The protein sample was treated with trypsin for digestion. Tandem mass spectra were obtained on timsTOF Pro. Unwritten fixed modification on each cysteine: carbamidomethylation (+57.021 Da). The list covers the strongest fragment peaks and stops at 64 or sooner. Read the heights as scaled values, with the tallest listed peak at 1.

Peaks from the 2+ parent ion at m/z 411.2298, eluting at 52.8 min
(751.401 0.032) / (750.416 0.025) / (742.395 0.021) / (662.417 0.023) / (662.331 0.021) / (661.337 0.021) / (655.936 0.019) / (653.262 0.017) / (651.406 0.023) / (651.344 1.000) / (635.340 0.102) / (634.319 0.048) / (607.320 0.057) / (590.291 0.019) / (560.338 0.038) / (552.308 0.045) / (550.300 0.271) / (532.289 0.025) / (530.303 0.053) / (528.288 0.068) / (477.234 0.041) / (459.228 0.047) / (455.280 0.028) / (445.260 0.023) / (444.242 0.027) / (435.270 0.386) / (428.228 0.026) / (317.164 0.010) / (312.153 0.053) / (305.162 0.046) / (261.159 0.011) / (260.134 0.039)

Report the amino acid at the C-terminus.
The residue is arginine (R).

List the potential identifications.
AVTDLFR, probability 99%

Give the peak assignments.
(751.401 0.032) [n/a] / (750.416 0.025) [y6] / (742.395 0.021) [n/a] / (662.417 0.023) [n/a] / (662.331 0.021) [n/a] / (661.337 0.021) [n/a] / (655.936 0.019) [n/a] / (653.262 0.017) [n/a] / (651.406 0.023) [n/a] / (651.344 1.000) [y5] / (635.340 0.102) [n/a] / (634.319 0.048) [y5-NH3] / (607.320 0.057) [n/a] / (590.291 0.019) [n/a] / (560.338 0.038) [n/a] / (552.308 0.045) [n/a] / (550.300 0.271) [y4] / (532.289 0.025) [y4-H2O] / (530.303 0.053) [n/a] / (528.288 0.068) [n/a] / (477.234 0.041) [internal-TDLF] / (459.228 0.047) [n/a] / (455.280 0.028) [n/a] / (445.260 0.023) [n/a] / (444.242 0.027) [n/a] / (435.270 0.386) [y3] / (428.228 0.026) [n/a] / (317.164 0.010) [n/a] / (312.153 0.053) [n/a] / (305.162 0.046) [y2-NH3] / (261.159 0.011) [internal-LF] / (260.134 0.039) [n/a]